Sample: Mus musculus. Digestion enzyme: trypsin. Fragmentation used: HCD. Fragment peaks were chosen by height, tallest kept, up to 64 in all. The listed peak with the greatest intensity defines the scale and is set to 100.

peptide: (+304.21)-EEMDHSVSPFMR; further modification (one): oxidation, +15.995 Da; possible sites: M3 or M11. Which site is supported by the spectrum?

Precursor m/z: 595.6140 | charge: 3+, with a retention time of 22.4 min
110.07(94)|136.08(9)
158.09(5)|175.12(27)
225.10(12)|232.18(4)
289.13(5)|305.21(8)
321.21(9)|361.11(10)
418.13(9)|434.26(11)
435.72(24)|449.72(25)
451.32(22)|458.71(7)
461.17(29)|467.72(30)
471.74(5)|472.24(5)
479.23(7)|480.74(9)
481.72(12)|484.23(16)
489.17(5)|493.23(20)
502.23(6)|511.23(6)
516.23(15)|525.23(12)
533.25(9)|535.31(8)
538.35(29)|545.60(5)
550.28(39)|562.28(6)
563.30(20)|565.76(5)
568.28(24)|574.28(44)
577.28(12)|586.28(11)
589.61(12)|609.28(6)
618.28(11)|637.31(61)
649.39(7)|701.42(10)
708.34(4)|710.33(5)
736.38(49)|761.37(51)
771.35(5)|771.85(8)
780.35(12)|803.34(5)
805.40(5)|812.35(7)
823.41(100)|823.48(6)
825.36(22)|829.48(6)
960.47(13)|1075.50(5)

The signal assigned to y5 at 637.31, y6 at 736.38 and y7 at 823.41 is compatible with M3 and not with M11. The position is M3, as in (+304.21)-EEM(+15.99)DHSVSPFMR.

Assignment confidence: confident
Peak labels: imm. H = 110.07, y1-NH3 = 158.09, y1 = 175.12, internal HS = 225.10, y2-NH3 = 289.13, cleaved tag = 305.21, b1 = 434.26, y8-H2O++ = 471.74, y8-H2O++ 13C = 472.24, y8++ = 480.74, b5++ = 481.72, b6-H2O++ = 516.23, b6++ = 525.23, y4-NH3 = 533.25, a2 = 535.31, y4 = 550.28, b2 = 563.30, b7-H2O++ = 565.76, prec-CH4SO+++ = 574.28, prec-H2O+++ = 589.61, b8-H2O++ = 609.28, b8++ = 618.28, y5 = 637.31, b3 = 710.33, y6 = 736.38, b4-CH4SO = 761.37, y7-H2O = 805.40, y7 = 823.41, b4 = 825.36, y8 = 960.47, y9 = 1075.50